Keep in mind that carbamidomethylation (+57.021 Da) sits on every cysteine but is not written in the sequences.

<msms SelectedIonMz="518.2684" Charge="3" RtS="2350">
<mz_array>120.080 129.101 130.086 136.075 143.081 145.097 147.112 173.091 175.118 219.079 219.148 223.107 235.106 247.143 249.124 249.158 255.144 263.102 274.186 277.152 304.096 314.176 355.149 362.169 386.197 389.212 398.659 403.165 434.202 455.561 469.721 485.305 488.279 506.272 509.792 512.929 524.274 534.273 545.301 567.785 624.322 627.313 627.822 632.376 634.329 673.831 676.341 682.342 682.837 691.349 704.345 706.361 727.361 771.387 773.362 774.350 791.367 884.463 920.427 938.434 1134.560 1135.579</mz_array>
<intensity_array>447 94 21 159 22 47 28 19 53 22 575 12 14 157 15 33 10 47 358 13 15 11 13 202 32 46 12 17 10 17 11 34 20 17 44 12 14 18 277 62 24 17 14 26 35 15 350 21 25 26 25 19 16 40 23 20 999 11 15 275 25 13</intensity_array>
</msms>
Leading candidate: AAYISYIHQSFPR (prob. 99%)
Mods: none
Chemical formula: C73H105N19O19
Precursor mass error: -0.0 ppm
Protein match: Nuclear RNA export factor 1 (nxf-1, Q9XVS7)
Neutral mass: 1551.783 Da
Order not fixed by the main ion series: I4-Y6, F11-P12
Peak identities: y1 175.118; y4 506.272; y5 634.329; y6 771.387; y6++ 386.197; y7 884.463; y10++ 624.322; b2 143.081; b9++ 524.274; b10 1134.560; b10++ 567.785; y2-NH3 255.144; immonium F 120.080; immonium Y 136.075

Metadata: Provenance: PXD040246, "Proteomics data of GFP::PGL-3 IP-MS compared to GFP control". The sample was prepared from Caenorhabditis elegans. Sample conditions: material: embryos; treatment: heat stress (26 °C); extract: GFP-Trap immunoprecipitation. Protein digestion was performed with trypsin. The instrument in this experiment was Orbitrap Exploris 480; ions were fragmented by HCD.